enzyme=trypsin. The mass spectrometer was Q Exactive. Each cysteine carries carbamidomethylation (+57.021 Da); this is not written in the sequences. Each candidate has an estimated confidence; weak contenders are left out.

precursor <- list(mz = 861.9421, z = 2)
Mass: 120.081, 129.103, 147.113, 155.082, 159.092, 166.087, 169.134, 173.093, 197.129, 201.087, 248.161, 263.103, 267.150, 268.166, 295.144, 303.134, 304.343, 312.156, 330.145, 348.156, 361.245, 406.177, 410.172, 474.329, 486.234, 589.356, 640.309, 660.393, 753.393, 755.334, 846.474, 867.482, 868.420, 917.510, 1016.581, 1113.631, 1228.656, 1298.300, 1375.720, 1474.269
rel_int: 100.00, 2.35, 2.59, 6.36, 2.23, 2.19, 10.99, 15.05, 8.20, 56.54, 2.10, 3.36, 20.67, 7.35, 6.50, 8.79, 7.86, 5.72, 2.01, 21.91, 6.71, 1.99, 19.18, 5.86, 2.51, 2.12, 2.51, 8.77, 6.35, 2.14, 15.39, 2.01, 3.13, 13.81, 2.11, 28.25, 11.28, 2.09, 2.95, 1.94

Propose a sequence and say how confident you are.
AEFFDPVAWADLLTK
Confidence in the match: 0.99
Also possible: nothing close

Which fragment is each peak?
{"immonium F": 120.081, "b2": 201.087, "y10": 1113.631, "b3": 348.156, "int(FF-CO)": 267.150, "int(FFD)": 410.172, "y7": 846.474, "a2": 173.093, "y8": 917.510, "y11": 1228.656, "int(PV-CO)": 169.134, "y6": 660.393, "int(PV)": 197.129, "int(PVA)": 268.166, "y3": 361.245, "int(FF)": 295.144, "y13-NH3++": 753.393, "y4": 474.329, "int(DPV)": 312.156, "int(FD)": 263.103, "y12": 1375.720, "y1": 147.113, "int(PVAWAD)": 640.309, "int(WADL)": 486.234, "y1-H2O": 129.103, "immonium W": 159.092, "y5": 589.356, "y9": 1016.581, "y2": 248.161, "b3-H2O": 330.145}

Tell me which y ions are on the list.
y1, y2, y3, y4, y5, y6, y7, y8, y9, y10, y11 and y12.

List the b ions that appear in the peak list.
b2 and b3.

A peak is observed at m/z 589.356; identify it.
m/z 589.356 is y5: the last 5 residues (DLLTK), charge 1+.